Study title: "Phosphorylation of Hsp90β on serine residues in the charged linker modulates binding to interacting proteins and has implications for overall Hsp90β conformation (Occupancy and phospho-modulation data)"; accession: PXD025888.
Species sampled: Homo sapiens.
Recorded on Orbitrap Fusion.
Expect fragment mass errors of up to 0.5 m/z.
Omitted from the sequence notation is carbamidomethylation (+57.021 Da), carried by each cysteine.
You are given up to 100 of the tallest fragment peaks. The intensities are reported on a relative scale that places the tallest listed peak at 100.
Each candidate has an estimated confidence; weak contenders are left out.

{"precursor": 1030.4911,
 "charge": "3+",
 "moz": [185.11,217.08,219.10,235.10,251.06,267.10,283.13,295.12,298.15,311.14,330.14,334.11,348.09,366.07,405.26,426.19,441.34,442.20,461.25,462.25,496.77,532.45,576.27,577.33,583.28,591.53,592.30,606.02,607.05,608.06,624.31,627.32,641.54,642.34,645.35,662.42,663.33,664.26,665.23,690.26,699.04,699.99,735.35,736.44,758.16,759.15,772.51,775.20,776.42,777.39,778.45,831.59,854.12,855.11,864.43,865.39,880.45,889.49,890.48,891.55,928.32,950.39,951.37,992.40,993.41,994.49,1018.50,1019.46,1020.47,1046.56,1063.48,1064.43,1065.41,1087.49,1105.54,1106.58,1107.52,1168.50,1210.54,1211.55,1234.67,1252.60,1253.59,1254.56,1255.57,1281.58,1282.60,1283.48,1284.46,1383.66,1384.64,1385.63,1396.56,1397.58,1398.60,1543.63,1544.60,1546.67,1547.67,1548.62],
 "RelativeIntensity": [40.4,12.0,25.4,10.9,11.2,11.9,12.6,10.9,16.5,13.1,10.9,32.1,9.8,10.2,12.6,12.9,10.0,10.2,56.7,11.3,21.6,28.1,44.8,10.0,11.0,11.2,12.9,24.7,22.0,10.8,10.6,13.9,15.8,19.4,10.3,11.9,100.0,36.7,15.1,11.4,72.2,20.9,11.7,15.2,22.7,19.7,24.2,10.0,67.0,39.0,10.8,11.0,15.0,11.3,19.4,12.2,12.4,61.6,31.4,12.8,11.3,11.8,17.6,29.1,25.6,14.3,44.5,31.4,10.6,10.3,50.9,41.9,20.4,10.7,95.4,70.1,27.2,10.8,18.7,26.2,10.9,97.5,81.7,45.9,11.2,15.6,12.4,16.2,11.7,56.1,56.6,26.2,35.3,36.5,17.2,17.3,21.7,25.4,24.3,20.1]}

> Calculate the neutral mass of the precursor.
Computed: 3088.451 Da. Method: (m/z − 1.00728) × 3.

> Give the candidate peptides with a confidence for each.
IDQLHQEQAFADFYMFSELLSDYIR[Label:13C(6)15N(4)] (confidence 99%)

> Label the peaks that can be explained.
185.11: y1
298.15: y2
442.20: a4
461.25: y3
462.25: y3 isotope
496.77: b8++
532.45: b9++
576.27: y4
577.33: y4 isotope
606.02: b10++
641.54: b11++
663.33: y5
664.26: y5 isotope
699.04: b12++
735.35: b6
772.51: b13++
776.42: y6
777.39: y6 isotope
854.12: b14++
864.43: b7
865.39: b7 isotope
889.49: y7
890.48: y7 isotope
992.40: b8
1018.50: y8
1019.46: y8 isotope
1063.48: b9
1064.43: b9 isotope
1087.49: y9-H2O
1105.54: y9
1106.58: y9 isotope
1210.54: b10
1252.60: y10
1253.59: y10 isotope
1281.58: b11
1282.60: b11 isotope
1383.66: y11
1384.64: y11 isotope
1396.56: b23++ or b12
1543.63: b13
1546.67: y12
1547.67: y12 isotope

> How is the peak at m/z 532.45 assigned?
Peak at m/z 532.45, assigned b9++: the first 9 residues (IDQLHQEQA), charge 2+.

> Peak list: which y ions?
y1, y2, y3, y4, y5, y6, y7, y8, y9, y10, y11 and y12.